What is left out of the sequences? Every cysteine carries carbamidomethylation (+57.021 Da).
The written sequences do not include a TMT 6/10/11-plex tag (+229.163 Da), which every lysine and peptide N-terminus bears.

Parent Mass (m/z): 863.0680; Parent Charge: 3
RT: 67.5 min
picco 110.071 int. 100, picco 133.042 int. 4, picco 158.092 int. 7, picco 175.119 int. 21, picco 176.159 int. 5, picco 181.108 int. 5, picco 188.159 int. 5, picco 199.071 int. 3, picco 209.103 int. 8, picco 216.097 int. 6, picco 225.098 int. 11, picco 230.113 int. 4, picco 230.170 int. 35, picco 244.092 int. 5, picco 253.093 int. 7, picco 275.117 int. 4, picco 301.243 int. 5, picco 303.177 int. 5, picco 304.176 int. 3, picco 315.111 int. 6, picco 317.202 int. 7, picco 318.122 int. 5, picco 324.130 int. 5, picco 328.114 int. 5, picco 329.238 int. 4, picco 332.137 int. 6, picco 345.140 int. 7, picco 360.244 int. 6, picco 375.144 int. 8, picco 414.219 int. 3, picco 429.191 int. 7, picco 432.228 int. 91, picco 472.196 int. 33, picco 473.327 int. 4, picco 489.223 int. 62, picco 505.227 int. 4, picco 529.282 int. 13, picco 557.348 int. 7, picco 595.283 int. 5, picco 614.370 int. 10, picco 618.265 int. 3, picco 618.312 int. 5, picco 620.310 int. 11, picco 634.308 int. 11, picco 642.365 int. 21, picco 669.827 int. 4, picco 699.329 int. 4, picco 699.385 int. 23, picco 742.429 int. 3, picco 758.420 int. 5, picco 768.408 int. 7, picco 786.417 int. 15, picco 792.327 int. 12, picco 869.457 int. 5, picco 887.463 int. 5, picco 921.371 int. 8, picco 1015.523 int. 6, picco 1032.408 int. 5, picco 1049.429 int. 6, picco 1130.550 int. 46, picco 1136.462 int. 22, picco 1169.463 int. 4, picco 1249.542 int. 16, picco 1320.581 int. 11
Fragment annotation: 175.119: y1, 489.223: y4, 618.265: y5, 792.327: y7, 921.371: y8, 1049.429: y9, 1136.462: y10, 1249.542: y11, 1320.581: y12, 317.202: b1, 432.228: b2, 529.282: b3, 642.365: b4, 699.385: b5, 786.417: b6, 887.463: b7, 1015.523: b8, 1130.550: b9, 634.308: b10++, 669.827: b11++, 158.092: y1-NH3, 318.122: y2-NH3, 375.144: y3-NH3, 472.196: y4-NH3, 1032.408: y9-NH3, 414.219: b2-H2O, 768.408: b6-H2O, 869.457: b7-H2O, 614.370: a4, 758.420: a6, 181.108: int(HA-CO), 209.103: int(HA), 216.097: int(SQ), 225.098: int(DH-CO), 230.113: int(TQ), 244.092: int(QD), 253.093: int(DH), 315.111: int(PGC), 324.130: int(DHA), 345.140: int(TQD), 110.071: imm(H), 133.042: imm(C(cam)), 230.170: whole tag
Candidate: SDPLGSTQDHALSQESSEPGCR
Confidence: high, 99%
PTMs: only the fixed ones
Formula: C101[13C]4H168N31[15N]O42S
Monoisotopic mass: 2586.1819 Da
Precursor error: +0.1 ppm
Bond coverage: 18 of 21
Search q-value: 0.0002
Source protein: Zinc finger MYM-type protein 4 (ZMYM4, Q5VZL5)
Organism: Homo sapiens
Neutral mass: 2586.182 Da
Residues the ladder does not order: P19-C21

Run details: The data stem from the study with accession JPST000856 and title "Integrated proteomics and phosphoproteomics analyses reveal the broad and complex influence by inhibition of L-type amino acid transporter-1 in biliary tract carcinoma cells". Sampled organism(s): Homo sapiens. The sample: strain: KKU-100; material: biliary tract cancer cells; extract: whole proteome. Digest: trypsin. Spectra from Q Exactive.